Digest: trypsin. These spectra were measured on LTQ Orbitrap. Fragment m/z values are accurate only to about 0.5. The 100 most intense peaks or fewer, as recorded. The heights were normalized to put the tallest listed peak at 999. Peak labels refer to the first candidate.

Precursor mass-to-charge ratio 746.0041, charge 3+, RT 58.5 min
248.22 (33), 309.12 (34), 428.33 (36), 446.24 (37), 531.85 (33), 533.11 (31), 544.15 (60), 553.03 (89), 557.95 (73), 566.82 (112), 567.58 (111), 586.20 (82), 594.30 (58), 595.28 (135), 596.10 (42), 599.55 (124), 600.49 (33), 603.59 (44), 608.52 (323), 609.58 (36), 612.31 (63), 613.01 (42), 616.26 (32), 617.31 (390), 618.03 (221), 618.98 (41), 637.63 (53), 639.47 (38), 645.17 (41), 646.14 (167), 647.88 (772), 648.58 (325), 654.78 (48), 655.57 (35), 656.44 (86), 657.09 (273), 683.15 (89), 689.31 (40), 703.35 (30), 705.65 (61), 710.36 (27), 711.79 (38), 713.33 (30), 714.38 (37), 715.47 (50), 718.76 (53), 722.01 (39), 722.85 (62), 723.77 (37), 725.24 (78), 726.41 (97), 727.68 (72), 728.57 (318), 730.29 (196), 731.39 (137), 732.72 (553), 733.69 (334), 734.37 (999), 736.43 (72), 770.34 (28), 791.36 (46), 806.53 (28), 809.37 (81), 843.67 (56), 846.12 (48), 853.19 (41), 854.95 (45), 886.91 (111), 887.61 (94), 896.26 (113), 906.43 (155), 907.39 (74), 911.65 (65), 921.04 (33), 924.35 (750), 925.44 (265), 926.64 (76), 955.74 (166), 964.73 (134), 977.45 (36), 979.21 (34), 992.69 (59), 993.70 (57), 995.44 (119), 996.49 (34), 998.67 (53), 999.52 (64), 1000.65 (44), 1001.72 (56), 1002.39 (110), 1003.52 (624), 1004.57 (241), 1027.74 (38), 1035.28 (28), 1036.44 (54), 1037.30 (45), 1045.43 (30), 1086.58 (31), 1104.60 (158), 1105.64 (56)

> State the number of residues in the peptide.
The peptide has 20 residues.

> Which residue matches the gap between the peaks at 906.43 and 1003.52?
The two peaks differ by 97.09; this matches proline (P), residue mass 97.05.

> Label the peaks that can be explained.
906.43: y7
1003.52: y8 +P
1104.60: y9 +T
553.03: y9++
714.38: y12++ +DAH
896.26: y15++ +SFE
964.73: y16++ +H
309.12: b4
446.24: b5 +H
809.37: b8 +SFE
924.35: b9 +D
995.44: b10 +A
566.82: b11++ +H
617.31: b12++ +T
1086.58: y9-H2O
647.88: y11-H2O++
886.91: y15-H2O++
791.36: b8-H2O
608.52: b12-H2O++
657.09: y11++ or b13-H2O++
907.39: y7 M+1
925.44: b9 M+1
996.49: b10 M+1
1004.57: y8 M+1
1105.64: y9 M+1

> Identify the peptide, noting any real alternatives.
GGGHHSFEDAHTPMLQMYSK(+6) (99%)

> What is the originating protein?
Fatty acid synthase subunit beta (FAS1, P07149), residues 737 to 756.